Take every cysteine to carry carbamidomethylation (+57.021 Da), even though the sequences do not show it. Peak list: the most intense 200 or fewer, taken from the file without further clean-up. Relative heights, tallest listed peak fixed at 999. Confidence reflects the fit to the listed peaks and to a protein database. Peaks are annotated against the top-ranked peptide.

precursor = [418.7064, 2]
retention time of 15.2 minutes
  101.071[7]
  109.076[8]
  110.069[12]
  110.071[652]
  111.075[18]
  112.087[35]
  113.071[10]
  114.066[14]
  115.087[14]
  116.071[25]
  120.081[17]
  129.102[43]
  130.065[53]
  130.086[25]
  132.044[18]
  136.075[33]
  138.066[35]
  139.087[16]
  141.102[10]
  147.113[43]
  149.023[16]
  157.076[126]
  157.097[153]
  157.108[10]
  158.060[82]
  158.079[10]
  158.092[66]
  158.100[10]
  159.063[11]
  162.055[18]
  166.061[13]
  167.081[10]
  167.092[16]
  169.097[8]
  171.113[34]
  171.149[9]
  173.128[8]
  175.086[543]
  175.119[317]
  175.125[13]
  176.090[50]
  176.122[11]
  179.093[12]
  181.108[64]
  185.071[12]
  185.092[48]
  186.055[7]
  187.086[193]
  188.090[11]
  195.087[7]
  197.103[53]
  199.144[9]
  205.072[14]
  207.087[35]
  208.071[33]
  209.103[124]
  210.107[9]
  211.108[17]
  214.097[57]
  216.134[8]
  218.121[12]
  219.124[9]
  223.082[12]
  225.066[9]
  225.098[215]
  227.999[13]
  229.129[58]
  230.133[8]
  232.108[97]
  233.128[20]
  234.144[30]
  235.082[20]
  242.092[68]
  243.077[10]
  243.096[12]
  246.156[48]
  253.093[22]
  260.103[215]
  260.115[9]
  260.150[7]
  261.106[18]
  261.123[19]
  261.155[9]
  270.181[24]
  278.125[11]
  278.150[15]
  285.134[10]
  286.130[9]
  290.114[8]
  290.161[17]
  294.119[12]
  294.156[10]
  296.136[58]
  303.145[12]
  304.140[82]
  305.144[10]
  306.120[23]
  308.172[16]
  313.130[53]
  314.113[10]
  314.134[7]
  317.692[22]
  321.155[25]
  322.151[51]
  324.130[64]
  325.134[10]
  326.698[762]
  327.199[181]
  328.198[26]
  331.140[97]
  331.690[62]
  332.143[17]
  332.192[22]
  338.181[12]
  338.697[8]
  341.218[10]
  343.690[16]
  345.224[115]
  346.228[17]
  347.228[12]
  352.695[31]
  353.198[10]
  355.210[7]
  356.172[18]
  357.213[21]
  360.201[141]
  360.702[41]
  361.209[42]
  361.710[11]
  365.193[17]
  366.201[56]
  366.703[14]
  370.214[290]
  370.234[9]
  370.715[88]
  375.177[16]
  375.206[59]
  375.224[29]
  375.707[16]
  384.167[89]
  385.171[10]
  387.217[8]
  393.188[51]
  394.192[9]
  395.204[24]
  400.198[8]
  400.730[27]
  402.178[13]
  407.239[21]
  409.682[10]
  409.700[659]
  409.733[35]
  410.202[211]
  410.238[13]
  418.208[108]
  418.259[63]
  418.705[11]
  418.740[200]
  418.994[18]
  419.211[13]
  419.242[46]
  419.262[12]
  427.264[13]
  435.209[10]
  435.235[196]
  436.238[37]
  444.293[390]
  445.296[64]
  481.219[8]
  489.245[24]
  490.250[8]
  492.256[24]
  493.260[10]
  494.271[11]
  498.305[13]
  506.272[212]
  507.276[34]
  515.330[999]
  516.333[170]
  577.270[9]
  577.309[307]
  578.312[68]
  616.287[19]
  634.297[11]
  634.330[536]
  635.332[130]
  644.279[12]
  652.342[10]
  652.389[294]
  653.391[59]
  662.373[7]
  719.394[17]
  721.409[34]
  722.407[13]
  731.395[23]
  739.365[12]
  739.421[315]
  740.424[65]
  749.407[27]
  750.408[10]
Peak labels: R-NH3 immonium at 112.087 | Y immonium at 136.075 | y1-H2O at 157.108 | y1-NH3 at 158.092 | a1 at 175.086 | y1 at 175.119 | a1 13C at 176.090 | y1 13C at 176.122 | a2 at 232.108 | b2-H2O at 242.092 | b2-H2O 13C at 243.096 | b2 at 260.103 | b2 13C at 261.106 | a3 at 303.145 | b3-H2O at 313.130 | b3-H2O 13C at 314.134 | y2-NH3 at 321.155 | b3 at 331.140 | b3 13C at 332.143 | y2 at 338.181 | b4-H2O at 384.167 | b4-H2O 13C at 385.171 | b4 at 402.178 | prec-H2O²⁺ at 409.700 | prec-H2O²⁺ 13C at 410.202 | prec²⁺ at 418.705 | y3 at 435.235 | y3 13C at 436.238 | b5-H2O at 481.219 | y4-NH3 at 489.245 | y4-NH3 13C at 490.250 | y4 at 506.272 | y4 13C at 507.276 | y5 at 577.309 | y5 13C at 578.312 | y6 at 634.330 | y6 13C at 635.332 | b6-H2O at 644.279
Best hit: W[+15.9949]GAAPYR
Confidence: 90%
Chemical formula: C39H53N11O10 | Mass error: +0.7 ppm | Explained intensity: 33% | Cleavages seen: 6 of 6 | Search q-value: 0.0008 | Species: Mus musculus | Precursor neutral mass: 835.398 Da | Order taken from the database: none

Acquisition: The specimen is from Mus musculus. Enzyme: trypsin. Fragmentation: HCD.